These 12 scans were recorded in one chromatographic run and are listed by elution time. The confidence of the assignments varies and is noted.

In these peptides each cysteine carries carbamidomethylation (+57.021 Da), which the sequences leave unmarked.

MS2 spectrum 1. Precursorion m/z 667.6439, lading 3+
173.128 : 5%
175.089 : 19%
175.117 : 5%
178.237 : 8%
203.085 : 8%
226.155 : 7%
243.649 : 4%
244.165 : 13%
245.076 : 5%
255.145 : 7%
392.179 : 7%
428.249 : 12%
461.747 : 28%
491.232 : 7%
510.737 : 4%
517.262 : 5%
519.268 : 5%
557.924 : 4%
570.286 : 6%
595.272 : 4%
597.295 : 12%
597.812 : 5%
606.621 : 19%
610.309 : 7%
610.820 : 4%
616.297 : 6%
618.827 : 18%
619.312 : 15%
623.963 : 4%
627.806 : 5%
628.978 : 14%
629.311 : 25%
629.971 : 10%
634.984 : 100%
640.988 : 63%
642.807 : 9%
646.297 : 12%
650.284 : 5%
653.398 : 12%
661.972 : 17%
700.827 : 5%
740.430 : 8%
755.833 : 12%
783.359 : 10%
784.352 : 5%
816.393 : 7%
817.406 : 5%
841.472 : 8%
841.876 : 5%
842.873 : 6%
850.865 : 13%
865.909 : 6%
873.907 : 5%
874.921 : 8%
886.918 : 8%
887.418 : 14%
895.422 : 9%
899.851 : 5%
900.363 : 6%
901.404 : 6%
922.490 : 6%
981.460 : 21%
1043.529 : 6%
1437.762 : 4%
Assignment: ISENPRRS[Phospho]PTHEMNPR (0.85); IS[Phospho]ENPRRSPTHEMNPR (0.05)
Same sequence; the site is what is uncertain.
What each peak is, taking the likeliest candidate: 634.98 is prec-98(3+); 461.75 is b8-98(2+); 981.46 is y8; 661.97 is prec-17(3+); 646.30 is y5; 783.36 is y6; 895.42 is y15-98(2+); 255.15 is y2-17; 392.18 is y6(2+); 816.39 is b14-98(2+); 491.23 is y8(2+); 922.49 is b8-98; 175.12 is y1; 173.13 is a2; 517.26 is y4; 510.74 is b8(2+); 557.92 is y13(3+)

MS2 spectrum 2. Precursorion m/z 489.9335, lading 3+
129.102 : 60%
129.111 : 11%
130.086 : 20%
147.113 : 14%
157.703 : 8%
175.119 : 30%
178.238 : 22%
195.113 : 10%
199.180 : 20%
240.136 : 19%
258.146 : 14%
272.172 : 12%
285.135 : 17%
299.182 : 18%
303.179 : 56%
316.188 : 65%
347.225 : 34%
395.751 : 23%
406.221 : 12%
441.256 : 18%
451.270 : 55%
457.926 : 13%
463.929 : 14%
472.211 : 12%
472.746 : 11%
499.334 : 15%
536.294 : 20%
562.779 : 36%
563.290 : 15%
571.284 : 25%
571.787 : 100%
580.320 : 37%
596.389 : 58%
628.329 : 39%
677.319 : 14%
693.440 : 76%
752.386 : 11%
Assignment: RAAPTT[Phospho]PPPPVKR (0.65); RAAPT[Phospho]TPPPPVKR (0.30)
Same sequence; the site is what is uncertain.
What each peak is, taking the likeliest candidate: 693.44 is y6; 596.39 is y5; 580.32 is b6-98; 347.23 is y6(2+); 175.12 is y1; 395.75 is y7(2+); 240.14 is int AAP; 299.18 is b3; 499.33 is y4; 129.11 is a1

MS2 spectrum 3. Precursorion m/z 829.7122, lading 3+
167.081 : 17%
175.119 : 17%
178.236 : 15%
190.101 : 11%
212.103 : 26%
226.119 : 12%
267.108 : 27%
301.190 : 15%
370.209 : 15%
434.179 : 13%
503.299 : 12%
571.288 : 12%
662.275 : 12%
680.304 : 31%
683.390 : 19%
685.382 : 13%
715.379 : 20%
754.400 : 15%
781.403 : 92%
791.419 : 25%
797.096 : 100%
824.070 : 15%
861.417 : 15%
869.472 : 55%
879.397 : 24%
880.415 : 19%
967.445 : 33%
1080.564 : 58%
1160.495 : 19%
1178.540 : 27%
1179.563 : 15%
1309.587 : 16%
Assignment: EHANIDAQSGSQAPNPSTTIS[Phospho]PGK (0.85)
What each peak is: 1080.56 is y11-98; 869.47 is y9-98; 967.45 is y9; 680.30 is b6; 267.11 is b2; 1178.54 is y11; 212.10 is int PN; 879.40 is b8; 1309.59 is b13; 301.19 is y3; 370.21 is y4-98; 1179.56 is y23(2+); 434.18 is b4-18; 685.38 is y7-98

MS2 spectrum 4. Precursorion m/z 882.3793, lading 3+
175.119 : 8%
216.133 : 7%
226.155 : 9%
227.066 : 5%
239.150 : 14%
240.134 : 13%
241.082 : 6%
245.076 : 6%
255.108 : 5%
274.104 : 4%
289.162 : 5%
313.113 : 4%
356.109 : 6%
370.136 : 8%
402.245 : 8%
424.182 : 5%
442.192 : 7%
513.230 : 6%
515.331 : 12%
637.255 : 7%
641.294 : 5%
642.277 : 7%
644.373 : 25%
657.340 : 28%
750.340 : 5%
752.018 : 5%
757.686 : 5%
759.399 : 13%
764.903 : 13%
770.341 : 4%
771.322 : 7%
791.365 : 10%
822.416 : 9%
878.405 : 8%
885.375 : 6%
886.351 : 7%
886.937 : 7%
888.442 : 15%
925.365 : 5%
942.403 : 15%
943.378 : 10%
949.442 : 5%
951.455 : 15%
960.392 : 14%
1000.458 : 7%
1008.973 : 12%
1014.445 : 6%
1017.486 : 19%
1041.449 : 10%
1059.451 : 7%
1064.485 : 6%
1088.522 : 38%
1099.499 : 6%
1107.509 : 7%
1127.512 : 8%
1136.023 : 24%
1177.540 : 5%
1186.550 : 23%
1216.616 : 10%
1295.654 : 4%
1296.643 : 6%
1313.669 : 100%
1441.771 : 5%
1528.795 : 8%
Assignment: S[Phospho]LNPQKSGEEEDSGSAAQLGMCNR (0.45); SLNPQKSGEEEDS[Phospho]GSAAQLGMCNR (0.25); SLNPQKS[Phospho]GEEEDSGSAAQLGMCNR (0.20)
Same sequence; the site is what is uncertain.
What each peak is, taking the likeliest candidate: 878.41 is y7; 175.12 is y1; 637.26 is y5; 1107.51 is y10; 949.44 is y8; 750.34 is y6; 289.16 is y2

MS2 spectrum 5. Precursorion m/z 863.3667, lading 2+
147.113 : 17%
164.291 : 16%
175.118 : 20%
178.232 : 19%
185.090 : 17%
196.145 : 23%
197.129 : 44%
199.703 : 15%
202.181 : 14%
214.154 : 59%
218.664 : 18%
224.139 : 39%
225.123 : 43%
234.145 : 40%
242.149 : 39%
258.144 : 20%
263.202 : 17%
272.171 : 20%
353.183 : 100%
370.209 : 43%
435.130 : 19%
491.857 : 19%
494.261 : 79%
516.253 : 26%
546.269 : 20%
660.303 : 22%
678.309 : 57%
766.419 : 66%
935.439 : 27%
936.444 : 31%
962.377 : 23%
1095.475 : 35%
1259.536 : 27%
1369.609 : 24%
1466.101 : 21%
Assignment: QLQYCASVDS[Phospho]PYSK (0.98)
What each peak is: 353.18 is b3-17; 494.26 is y4; 214.15 is a2; 678.31 is y6-98; 370.21 is b3; 225.12 is b2-17; 234.15 is y2; 242.15 is b2; 224.14 is b2-18; 1095.48 is y10-98; 936.44 is y9-98+i; 935.44 is y9-98; 962.38 is y8; 258.14 is int ASV; 147.11 is y1

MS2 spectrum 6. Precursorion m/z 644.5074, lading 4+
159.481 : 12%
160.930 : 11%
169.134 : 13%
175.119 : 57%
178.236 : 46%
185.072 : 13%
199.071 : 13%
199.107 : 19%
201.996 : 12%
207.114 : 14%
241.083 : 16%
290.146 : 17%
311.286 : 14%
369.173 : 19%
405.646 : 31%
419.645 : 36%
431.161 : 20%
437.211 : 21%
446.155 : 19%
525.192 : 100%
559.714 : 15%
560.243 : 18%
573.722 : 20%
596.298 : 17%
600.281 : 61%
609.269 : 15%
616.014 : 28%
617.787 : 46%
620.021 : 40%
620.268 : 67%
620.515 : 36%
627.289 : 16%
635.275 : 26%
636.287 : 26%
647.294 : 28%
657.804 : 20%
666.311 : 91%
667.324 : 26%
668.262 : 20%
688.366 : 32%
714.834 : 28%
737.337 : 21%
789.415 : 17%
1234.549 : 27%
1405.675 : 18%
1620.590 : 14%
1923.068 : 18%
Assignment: S[Phospho]EDTVPEAAS[Phospho]PPPSQGQHYFDR (0.65); S[Phospho]EDT[Phospho]VPEAASPPPSQGQHYFDR (0.15); SEDT[Phospho]VPEAAS[Phospho]PPPSQGQHYFDR (0.05)
Same sequence; the site is what is uncertain.
What each peak is, taking the likeliest candidate: 666.31 is y11(2+); 620.27 is prec-98(4+)+i; 600.28 is y4; 175.12 is y1; 617.79 is y10(2+); 620.02 is prec-98(4+); 620.52 is prec-98(4+)+2i; 714.83 is y12(2+); 1234.55 is y10; 437.21 is y3; 737.34 is y5; 657.80 is y11-17(2+); 369.17 is y5(2+); 560.24 is y9-18(2+); 290.15 is y2; 609.27 is y10-17(2+); 199.07 is b2-98

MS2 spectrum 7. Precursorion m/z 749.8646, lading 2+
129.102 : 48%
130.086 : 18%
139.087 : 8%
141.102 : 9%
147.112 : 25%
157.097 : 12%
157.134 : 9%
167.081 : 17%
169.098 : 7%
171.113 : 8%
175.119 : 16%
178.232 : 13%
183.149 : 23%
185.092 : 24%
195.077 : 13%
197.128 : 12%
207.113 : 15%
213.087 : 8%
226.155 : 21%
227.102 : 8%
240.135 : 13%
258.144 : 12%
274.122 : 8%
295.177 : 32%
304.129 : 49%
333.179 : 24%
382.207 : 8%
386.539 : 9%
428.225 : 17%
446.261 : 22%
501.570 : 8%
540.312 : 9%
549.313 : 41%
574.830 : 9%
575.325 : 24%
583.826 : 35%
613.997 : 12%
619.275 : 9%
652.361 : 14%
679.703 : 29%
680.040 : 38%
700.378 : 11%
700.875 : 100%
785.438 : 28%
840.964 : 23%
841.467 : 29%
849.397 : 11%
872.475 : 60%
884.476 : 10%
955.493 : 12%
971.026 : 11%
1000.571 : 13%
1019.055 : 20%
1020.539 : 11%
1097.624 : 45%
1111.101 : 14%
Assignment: SFS[Phospho]PKSPLELGEK (0.98)
What each peak is: 700.88 is prec-98(2+); 872.48 is y8; 304.13 is b3-98; 129.10 is y1-18; 1097.62 is y10; 549.31 is y10(2+); 583.83 is y11-98(2+); 785.44 is y7; 147.11 is y1; 333.18 is y3; 185.09 is int SP; 446.26 is y4; 226.16 is int PK; 130.09 is y1-17; 167.08 is int SP-18; 428.23 is y8-17(2+); 207.11 is a2; 1000.57 is y9; 258.14 is y2-18; 157.10 is int SP-28; 955.49 is b9-98; 540.31 is y10-18(2+); 171.11 is int LG

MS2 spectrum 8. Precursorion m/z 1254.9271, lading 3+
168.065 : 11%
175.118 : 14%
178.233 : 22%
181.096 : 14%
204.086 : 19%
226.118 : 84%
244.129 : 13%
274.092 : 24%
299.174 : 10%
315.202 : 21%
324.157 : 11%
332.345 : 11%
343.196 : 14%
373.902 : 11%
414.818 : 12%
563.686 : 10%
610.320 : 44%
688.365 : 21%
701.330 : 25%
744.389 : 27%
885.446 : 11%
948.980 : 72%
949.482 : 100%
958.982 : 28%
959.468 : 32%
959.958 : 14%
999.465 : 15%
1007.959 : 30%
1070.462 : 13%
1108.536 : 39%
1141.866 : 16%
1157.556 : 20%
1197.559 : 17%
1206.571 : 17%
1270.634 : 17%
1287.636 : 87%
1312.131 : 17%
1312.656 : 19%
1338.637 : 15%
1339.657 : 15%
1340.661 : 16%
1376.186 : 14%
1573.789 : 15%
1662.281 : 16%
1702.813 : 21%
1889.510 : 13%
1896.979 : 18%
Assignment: ATAVPDSLCKT[Phospho]PEDISTPPEGTKPCLQTPVTSER (0.65); ATAVPDSLCKTPEDIST[Phospho]PPEGTKPCLQTPVTSER (0.10); ATAVPDS[Phospho]LCKTPEDISTPPEGTKPCLQTPVTSER (0.10); ATAVPDSLCKTPEDIS[Phospho]TPPEGTKPCLQTPVTSER (0.05)
Same sequence; the site is what is uncertain.
What each peak is, taking the likeliest candidate: 949.48 is y17(2+)+i; 1287.64 is y11; 226.12 is b3-18; 948.98 is y17(2+); 610.32 is int PPEGTK; 701.33 is int PDSLCK; 315.20 is a4; 1702.81 is y15; 688.37 is y6; 1896.98 is y17; 1197.56 is y32(3+); 1270.63 is y11-17; 1662.28 is y29(2+); 1573.79 is y14; 343.20 is b4; 175.12 is y1; 244.13 is b3; 324.16 is int PPE

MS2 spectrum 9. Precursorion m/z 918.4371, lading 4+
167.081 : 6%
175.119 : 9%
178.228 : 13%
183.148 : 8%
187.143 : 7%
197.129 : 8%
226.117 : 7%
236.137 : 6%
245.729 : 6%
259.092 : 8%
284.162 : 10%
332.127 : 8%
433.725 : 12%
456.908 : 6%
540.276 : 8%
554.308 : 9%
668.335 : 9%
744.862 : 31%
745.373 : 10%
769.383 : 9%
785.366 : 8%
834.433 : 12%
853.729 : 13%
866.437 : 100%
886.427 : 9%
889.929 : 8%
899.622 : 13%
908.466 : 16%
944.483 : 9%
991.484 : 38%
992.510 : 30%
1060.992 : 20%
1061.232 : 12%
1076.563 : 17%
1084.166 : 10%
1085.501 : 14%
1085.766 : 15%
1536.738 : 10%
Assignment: ITSVSTGNLCTEEQS[Phospho]PPPRPEAYPIPTQTYTR (0.30); IT[Phospho]SVSTGNLCTEEQSPPPRPEAYPIPTQTYTR (0.10); ITS[Phospho]VSTGNLCTEEQSPPPRPEAYPIPTQTYTR (0.05); ITSVS[Phospho]TGNLCTEEQSPPPRPEAYPIPTQTYTR (0.05)
Same sequence; the site is what is uncertain.
What each peak is, taking the likeliest candidate: 866.44 is y7; 992.51 is y17(2+); 1076.56 is y9; 433.73 is y7(2+); 284.16 is b3-18; 769.38 is y6; 175.12 is y1; 668.34 is y5; 259.09 is int EE; 197.13 is b2-18; 540.28 is y4; 187.14 is a2

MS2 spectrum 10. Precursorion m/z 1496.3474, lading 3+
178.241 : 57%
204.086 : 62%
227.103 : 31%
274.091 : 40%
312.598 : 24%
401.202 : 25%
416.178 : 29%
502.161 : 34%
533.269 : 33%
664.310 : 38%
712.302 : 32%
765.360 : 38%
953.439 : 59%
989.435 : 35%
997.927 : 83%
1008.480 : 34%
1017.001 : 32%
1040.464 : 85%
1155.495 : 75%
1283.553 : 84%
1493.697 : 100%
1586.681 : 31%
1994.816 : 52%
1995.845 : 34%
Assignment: EIASPSS[Phospho]PVKVEVTITDQALESMPEDCPIQDSSTTMQTER (0.65); EIASPS[Phospho]SPVKVEVTITDQALESMPEDCPIQDSSTTMQTER (0.10); EIAS[Phospho]PSSPVKVEVTITDQALESMPEDCPIQDSSTTMQTER (0.10)
Same sequence; the site is what is uncertain.
What each peak is, taking the likeliest candidate: 1493.70 is y13; 1040.46 is y9; 1283.55 is y11; 997.93 is y17(2+); 1155.50 is y10; 953.44 is y8; 664.31 is y5; 765.36 is y6; 502.16 is int PEDC; 1008.48 is b19-17(2+); 533.27 is y4; 1017.00 is b19(2+); 712.30 is int PEDCPI; 227.10 is int PE; 416.18 is int TDQA; 401.20 is b4

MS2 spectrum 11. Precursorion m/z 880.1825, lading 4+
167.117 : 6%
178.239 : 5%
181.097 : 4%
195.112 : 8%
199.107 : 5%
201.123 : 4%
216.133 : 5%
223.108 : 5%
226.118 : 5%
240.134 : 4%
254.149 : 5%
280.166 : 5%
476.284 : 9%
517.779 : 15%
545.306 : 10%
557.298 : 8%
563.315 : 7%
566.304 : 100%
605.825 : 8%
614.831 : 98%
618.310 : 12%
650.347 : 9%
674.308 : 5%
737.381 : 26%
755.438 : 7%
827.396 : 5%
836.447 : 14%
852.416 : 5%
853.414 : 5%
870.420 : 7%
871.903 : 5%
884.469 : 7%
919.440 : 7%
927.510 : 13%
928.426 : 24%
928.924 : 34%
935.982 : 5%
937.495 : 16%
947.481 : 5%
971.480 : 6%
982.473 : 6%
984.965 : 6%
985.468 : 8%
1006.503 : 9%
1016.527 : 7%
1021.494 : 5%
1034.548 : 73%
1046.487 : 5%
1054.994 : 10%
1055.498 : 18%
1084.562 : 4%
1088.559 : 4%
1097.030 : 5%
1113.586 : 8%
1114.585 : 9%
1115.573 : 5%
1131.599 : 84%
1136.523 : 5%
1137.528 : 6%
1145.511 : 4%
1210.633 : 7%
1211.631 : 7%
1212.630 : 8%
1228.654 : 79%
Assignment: ISKFS[Phospho]PIEEAKDVESDLASYPPPTVSSSLTSR (0.95)
What each peak is: 566.30 is y11(2+); 614.83 is y12(2+); 1131.60 is y11; 1228.65 is y12; 1034.55 is y10; 928.92 is b16(2+)+i; 737.38 is y7; 928.43 is b16(2+); 1055.50 is b19-17(2+); 937.50 is y9; 517.78 is y10(2+); 836.45 is y8; 545.31 is b5-98; 1054.99 is b19-18(2+); 1114.59 is y11-17; 476.28 is b4; 650.35 is y6; 605.83 is y12-18(2+); 985.47 is b17(2+)+i; 557.30 is y11-18(2+); 195.11 is int PP; 1212.63 is y12-17+i; 1113.59 is y11-18; 1211.63 is y12-17; 563.32 is y5; 1016.53 is y10-18; 1210.63 is y12-18; 755.44 is b7-98; 982.47 is b8; 984.97 is b17(2+); 167.12 is int PP-28; 827.40 is b14(2+); 853.41 is b7; 935.98 is b17-98(2+); 216.13 is int SK; 199.11 is int PT; 1136.52 is b20-18(2+); 201.12 is b2; 181.10 is int PT-18; 1084.56 is b10-98

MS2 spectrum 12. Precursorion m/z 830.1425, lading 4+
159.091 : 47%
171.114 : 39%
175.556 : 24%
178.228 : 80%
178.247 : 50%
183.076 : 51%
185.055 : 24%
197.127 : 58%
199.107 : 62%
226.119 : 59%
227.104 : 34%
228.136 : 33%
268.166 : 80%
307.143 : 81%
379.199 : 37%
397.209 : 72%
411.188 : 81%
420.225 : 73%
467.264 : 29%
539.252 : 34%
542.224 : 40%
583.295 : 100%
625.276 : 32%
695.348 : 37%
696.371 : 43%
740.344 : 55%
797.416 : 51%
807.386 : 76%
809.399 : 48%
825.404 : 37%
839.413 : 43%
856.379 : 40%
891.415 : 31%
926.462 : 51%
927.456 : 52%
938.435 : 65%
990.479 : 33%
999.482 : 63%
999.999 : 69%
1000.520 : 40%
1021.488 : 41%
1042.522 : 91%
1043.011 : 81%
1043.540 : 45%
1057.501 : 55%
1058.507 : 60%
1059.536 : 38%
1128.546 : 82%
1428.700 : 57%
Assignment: [Acetyl]-SALT[Phospho]PPTDMPTPTTDKITQAAMETIYLCK (0.70); [Acetyl]-S[Phospho]ALTPPTDMPTPTTDKITQAAMETIYLCK (0.15)
Same sequence; the site is what is uncertain.
What each peak is, taking the likeliest candidate: 583.30 is y4; 1042.52 is y18(2+); 1128.55 is y9; 307.14 is y2; 411.19 is int PPTD; 807.39 is b8-98; 420.23 is y3; 397.21 is b4-98; 938.44 is b9-98; 1058.51 is y8+i; 1428.70 is y12; 1057.50 is y8; 797.42 is y6; 183.08 is b2-18; 926.46 is y7; 696.37 is y5; 542.22 is int PPTDM; 695.35 is y18(3+)

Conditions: The sample originates from Mus musculus. Sample details: strain: C57; material: sensorimotor cortex homogenate; treatment: alpha-synuclein preformed fibrils; time: 3 months post-injection; extract: phosphopeptide enrichment (PolyMAC). The sample was digested using trypsin. Fragmentation by HCD; spectra measured on Orbitrap Fusion Lumos.